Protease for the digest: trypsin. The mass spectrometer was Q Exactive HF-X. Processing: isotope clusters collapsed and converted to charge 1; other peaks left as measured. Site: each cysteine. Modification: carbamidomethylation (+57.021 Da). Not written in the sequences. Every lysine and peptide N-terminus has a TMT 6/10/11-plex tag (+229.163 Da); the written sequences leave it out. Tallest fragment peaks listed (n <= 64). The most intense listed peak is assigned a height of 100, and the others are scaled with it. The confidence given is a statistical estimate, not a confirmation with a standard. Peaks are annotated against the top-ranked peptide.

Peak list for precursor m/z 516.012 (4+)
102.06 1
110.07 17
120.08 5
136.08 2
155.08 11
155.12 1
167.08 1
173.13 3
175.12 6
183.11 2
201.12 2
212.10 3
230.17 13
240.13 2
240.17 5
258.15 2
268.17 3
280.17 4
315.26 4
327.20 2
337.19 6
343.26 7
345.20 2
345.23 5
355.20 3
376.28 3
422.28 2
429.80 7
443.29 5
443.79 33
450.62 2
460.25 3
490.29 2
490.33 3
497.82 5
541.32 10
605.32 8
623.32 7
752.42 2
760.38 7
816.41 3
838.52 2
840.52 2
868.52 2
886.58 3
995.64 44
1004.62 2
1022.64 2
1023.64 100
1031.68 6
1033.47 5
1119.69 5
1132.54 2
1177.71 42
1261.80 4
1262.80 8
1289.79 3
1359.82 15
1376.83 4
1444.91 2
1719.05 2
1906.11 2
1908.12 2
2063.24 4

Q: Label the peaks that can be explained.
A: 175.12 y1 +R; 345.23 y3 +VA; 460.25 y4 +D; 623.32 y5 +Y; 760.38 y6 +H; 1033.47 y9 +GSE; 1132.54 y10 +V; 343.26 b1 +I; 490.29 b2 +M(ox); 605.32 b3 +D; 816.41 b5 +PN; 541.32 b3-CH4SO; 752.42 b5-CH4SO; 315.26 a1; 102.06 immonium E; 110.07 immonium H; 136.08 immonium Y; 230.17 intact tag

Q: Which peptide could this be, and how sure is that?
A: IM(ox)DPNIVGSEHYDVAR, probability 0.99

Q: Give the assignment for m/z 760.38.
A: The peak at m/z 760.38 is y6: the last 6 residues (HYDVAR), charge 1+.

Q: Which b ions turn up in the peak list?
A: b1, b2, b3 and b5.

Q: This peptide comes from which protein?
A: ATP synthase F(1) complex subunit beta, mitochondrial (ATP5F1B, P06576), residues 407 to 422.

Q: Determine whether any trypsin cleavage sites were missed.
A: There are none.